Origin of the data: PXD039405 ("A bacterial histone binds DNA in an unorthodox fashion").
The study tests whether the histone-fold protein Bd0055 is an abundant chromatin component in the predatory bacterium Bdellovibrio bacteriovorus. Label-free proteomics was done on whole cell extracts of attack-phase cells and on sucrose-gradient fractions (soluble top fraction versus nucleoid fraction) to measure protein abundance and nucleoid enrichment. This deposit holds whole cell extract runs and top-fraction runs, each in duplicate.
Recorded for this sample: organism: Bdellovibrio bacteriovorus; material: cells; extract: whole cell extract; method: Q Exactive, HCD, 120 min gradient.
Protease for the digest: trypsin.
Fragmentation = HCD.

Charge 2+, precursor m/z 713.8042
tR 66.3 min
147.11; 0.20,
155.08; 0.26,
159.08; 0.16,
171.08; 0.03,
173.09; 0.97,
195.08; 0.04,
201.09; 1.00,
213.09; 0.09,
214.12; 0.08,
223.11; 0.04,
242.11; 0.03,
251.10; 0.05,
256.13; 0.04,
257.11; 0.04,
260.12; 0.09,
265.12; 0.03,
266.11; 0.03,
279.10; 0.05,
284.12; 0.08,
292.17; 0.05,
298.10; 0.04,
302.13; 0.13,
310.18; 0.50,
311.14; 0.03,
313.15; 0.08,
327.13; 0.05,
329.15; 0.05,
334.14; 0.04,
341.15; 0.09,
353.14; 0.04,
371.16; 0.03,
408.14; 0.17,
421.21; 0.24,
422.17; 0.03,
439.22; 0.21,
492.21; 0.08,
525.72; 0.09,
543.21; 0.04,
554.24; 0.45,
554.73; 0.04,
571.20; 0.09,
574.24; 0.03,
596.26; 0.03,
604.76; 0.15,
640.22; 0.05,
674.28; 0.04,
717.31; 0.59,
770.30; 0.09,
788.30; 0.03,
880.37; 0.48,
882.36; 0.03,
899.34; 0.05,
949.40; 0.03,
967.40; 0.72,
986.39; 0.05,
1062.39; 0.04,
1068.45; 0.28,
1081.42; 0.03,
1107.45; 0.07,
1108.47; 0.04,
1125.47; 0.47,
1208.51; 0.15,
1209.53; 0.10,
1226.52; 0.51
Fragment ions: 147.11 = y1 +K; 310.18 = y2 +Y; 439.22 = y3 +E; 554.24 = y4 +D; 717.31 = y5 +Y; 880.37 = y6 +Y; 967.40 = y7 +S; 1068.45 = y8 +T; 1125.47 = y9 +G; 1226.52 = y10 +T; 201.09 = b2 +AE; 302.13 = b3 +T; 292.17 = y2-H2O; 421.21 = y3-H2O; 949.40 = y7-H2O; 525.72 = y8-H2O 2+; 1208.51 = y10-H2O; 604.76 = y10-H2O 2+; 284.12 = b3-H2O; 341.15 = b4-H2O; 173.09 = a2; 159.08 = int. TG; 223.11 = int. SY-CO; 242.11 = int. TGT-H2O; 251.10 = int. SY; 260.12 = int. TGT; 279.10 = int. YD; 327.13 = int. YY; 408.14 = int. YDE; 571.20 = int. YYDE
Shortlist: {"AETGTSYYDEYK": 0.99}
PTMs: none | Monoisotopic mass: 1425.5936 Da | Precursor error: +0.2 ppm | Explained intensity: 82% | Bond coverage: 10 of 11 | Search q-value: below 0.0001 | Observed mass: 1425.594 Da | Order taken from the database: A1-E2